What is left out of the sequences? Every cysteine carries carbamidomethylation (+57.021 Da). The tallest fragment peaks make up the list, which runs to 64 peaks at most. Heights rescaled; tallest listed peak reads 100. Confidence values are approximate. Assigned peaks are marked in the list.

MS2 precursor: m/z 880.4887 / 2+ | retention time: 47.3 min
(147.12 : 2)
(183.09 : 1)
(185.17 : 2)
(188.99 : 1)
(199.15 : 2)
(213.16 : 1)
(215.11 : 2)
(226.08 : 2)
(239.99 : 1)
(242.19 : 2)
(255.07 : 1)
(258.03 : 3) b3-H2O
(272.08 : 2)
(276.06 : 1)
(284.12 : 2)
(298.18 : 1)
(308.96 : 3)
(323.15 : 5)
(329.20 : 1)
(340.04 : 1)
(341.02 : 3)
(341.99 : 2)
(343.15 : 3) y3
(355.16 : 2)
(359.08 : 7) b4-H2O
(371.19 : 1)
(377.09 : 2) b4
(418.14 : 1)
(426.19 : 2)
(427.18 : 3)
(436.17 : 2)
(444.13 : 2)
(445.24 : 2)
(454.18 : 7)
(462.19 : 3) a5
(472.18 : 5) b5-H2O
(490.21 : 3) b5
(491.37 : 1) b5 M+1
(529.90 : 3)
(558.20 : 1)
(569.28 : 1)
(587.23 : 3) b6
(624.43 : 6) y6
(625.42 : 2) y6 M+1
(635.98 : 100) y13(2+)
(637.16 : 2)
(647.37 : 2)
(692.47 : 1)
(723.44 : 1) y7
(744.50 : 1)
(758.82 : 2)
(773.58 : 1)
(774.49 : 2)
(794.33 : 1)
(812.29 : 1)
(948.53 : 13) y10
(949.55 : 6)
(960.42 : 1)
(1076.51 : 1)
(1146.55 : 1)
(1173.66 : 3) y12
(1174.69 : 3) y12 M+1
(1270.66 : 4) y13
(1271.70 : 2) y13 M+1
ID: TSSTLPPQPGAVPALAPR
Conf.: very strong, 99%
Modifications: none
Calculated monoisotopic mass: 1758.9628 Da
Precursor error: +0.0 ppm
Explained intensity: 65%
Bonds covered: 7 of 17
Protein match: DNA damage-inducible protein 1 (DDI1, P40087)
Protein's organism: Saccharomyces cerevisiae

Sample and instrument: Derived from Saccharomyces cerevisiae. Experimental condition: material: chromatin fraction. The sample was digested using trypsin. Fragmentation was carried out by HCD, with Orbitrap Fusion as the instrument. Low-resolution MS/MS; allow 0.5 m/z on fragment masses.